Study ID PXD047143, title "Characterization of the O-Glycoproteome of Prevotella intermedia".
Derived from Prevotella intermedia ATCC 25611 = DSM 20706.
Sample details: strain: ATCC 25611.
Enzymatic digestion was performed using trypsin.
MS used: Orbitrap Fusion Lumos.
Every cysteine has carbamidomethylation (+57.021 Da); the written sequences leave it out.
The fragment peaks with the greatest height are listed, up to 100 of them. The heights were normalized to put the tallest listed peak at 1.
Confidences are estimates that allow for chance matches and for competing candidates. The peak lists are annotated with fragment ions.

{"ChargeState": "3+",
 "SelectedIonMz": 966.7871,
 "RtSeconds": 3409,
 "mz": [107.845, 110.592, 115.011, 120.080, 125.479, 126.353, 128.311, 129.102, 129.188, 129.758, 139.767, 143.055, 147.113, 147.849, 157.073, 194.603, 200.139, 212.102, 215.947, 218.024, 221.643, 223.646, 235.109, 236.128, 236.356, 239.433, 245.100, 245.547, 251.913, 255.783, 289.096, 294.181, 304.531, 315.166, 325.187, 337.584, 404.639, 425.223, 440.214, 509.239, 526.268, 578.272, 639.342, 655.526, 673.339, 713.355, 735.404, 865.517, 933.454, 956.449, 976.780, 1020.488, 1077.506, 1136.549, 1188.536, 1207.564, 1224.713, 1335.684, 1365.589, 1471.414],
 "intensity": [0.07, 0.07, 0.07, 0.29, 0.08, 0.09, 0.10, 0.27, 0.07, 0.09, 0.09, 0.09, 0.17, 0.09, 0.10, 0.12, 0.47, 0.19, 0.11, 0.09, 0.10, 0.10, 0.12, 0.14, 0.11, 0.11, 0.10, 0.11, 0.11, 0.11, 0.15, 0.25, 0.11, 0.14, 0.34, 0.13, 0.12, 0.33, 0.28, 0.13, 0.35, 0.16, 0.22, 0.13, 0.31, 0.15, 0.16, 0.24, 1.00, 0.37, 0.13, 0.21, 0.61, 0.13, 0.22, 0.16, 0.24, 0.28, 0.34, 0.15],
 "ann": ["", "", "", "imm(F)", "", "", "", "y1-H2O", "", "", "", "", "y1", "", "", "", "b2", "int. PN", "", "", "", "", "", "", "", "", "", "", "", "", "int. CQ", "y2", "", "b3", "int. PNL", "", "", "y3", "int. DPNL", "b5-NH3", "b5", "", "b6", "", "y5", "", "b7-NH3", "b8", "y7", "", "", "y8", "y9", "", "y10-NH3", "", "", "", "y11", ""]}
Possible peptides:
* AKDPNLLLFDSGDFCQGSPYFTMFK: very high
PTMs: only the fixed ones
Elemental formula: C133H192N30O39S2
Calculated mass: 2897.3404 Da
Error: -0.3 ppm
Share of listed intensity explained: 59%
Bonds covered: 13 of 24
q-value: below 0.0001
Measured neutral mass: 2897.339 Da
Stretches of unproven order: A1-K2, P4-N5, F9-F14, C15-Q16, P19-Y20, F21-T22